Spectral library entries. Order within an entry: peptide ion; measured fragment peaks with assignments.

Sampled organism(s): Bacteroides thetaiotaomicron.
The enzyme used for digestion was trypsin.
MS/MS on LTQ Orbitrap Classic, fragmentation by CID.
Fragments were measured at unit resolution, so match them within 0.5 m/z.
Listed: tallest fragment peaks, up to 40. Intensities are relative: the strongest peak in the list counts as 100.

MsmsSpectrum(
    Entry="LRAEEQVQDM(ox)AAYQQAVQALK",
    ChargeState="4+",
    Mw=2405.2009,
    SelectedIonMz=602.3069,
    peak_list=[(413.9,38,"b7++"),(442.3,12,"y4-NH3 or a4"),(443.4,20,"y8++"),(459.4,21,"y4"),(477.9,25,"b8++"),(508.1,18),(516.5,12),(550.8,54),(556.4,26),(558.4,65,"y5"),(584.4,13),(587.7,19),(590.2,20),(593.4,50),(617.2,55),(629.5,58,"y6"),(630.5,12,"y6 13C"),(644.5,31,"b11++"),(650.1,20),(671.3,14),(680.0,100,"b12++"),(716.6,100),(726.8,22,"y13++"),(727.5,23,"b6"),(754.3,96),(755.8,12),(757.5,49,"y7"),(758.5,31,"y7 13C"),(759.5,27),(760.5,30),(761.6,70,"b13++"),(764.7,29),(782.6,13),(790.2,13),(791.1,46,"y14++"),(825.6,38,"b14++"),(889.6,41,"b15++"),(924.9,13,"b16++"),(987.6,21),(1074.3,61,"b19++")]
)
Probability: 0.99

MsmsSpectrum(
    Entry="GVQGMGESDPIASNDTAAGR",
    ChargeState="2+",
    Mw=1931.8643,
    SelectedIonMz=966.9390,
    peak_list=[(303.3,4,"y3"),(473.2,4,"b5"),(475.4,8,"y5"),(590.5,6,"y6"),(641.4,10,"b7-H2O"),(659.4,7,"b7"),(704.5,13,"y7"),(728.4,7,"b8-H2O"),(746.3,6,"b8"),(791.5,45,"y8"),(825.0,18,"y17++"),(843.4,12,"b9-H2O"),(844.4,4),(861.4,35,"b9"),(862.5,55,"y9"),(873.3,12),(880.1,9,"y18-H2O++"),(889.0,21,"y18++"),(948.9,10),(949.6,11),(958.0,4,"prec-H2O++"),(1053.5,8,"b11-H2O"),(1054.6,6),(1071.5,33,"b11"),(1072.6,100,"y11"),(1073.7,4,"y11 13C"),(1124.5,5,"b12-H2O"),(1142.5,25,"b12"),(1187.6,24,"y12"),(1211.4,4,"b13-H2O"),(1229.4,9,"b13"),(1274.7,29,"y13"),(1343.6,4,"b14"),(1403.7,8,"y14"),(1458.6,7,"b15"),(1460.7,29,"y15"),(1630.6,9,"b17"),(1648.8,7,"y17"),(1683.6,4,"b18-H2O"),(1701.6,12,"b18")]
)
Probability: 0.99